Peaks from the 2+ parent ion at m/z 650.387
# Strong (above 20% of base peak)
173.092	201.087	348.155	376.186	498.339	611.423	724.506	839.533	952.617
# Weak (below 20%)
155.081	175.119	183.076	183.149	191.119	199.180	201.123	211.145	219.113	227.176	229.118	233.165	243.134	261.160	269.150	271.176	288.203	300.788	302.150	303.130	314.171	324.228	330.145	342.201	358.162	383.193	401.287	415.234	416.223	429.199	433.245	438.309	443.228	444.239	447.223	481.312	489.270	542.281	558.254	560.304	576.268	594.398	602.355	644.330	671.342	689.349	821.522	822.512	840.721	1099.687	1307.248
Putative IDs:
1. EAFLDLLPLIR (0.99)
PTMs: none; Molecular formula: C62H102N14O16; Share of listed intensity explained: 92%; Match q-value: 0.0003; Species: Rattus norvegicus
Peak annotations:
mz,ion
175.119,y1
288.203,y2
401.287,y3
498.339,y4
611.423,y5
724.506,y6
839.533,y7
952.617,y8
1099.687,y9
201.087,b2
348.155,b3
576.268,b5
689.349,b6
271.176,y2-NH3
481.312,y4-NH3
594.398,y5-NH3
821.522,y7-H2O
822.512,y7-NH3
183.076,b2-H2O
330.145,b3-H2O
443.228,b4-H2O
558.254,b5-H2O
671.342,b6-H2O
173.092,a2
183.149,internal-LP-CO
191.119,internal-AF-CO
199.180,internal-LL-CO
201.123,internal-LD-CO
211.145,internal-LP
219.113,internal-AF
227.176,internal-LL
229.118,internal-LD
233.165,internal-FL-CO
261.160,internal-FL
324.228,internal-LLP
342.201,internal-LDL
376.186,internal-FLD
447.223,internal-AFLD
489.270,internal-FLDL

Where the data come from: The sample was obtained from Rattus norvegicus. Recorded for this sample: strain: Sprague-Dawley; material: liver; treatment: disulfiram; dose: 100 mg/kg body weight; medium: standard diet; time: 12 weeks. Protein digestion was performed with trypsin. Acquisition details: instrument Q Exactive, fragmentation HCD.